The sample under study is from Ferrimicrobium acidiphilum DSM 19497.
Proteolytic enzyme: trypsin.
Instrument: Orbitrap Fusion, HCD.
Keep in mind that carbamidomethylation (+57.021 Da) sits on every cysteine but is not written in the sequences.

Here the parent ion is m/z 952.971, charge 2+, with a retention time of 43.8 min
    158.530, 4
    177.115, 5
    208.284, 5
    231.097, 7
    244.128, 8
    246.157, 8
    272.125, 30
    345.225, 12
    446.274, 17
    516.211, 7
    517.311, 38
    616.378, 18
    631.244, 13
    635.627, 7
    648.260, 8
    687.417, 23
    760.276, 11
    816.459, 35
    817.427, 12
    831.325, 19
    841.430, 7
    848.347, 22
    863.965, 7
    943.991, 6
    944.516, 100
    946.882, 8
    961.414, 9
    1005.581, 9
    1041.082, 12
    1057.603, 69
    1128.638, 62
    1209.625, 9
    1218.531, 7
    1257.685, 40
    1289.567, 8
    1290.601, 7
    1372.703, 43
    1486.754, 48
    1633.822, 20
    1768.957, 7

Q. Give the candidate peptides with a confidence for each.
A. DGVFNDEAIQEAVATVAR
Estimated probability: 0.99
Next best: nothing close

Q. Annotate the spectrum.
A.
ion	m/z
a3	244.13
y2	246.16
b3	272.13
y3	345.23
y4	446.27
b5-NH3	516.21
y5	517.31
y6	616.38
b6-NH3	631.24
b6	648.26
y7	687.42
b7-NH3	760.28
y8	816.46
b8-NH3	831.33
b8	848.35
y9	944.52
y10	1057.60
y11	1128.64
b11	1218.53
y12	1257.69
b12	1289.57
y13	1372.70
y14	1486.75
y15	1633.82

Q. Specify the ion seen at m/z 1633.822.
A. The peak at m/z 1633.822 is the ion y15, which here means the last 15 residues (FNDEAIQEAVATVAR), charge 1+.

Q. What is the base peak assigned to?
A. The annotation at m/z 944.516 is y9, which stands for the last 9 residues (QEAVATVAR), charge 1+.

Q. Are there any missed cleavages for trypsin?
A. It has none.

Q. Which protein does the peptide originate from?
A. Guanosine-5'-triphosphate,3'-diphosphate pyrophosphatase (gppA, A0A0D8FYW8), residues 49 to 66.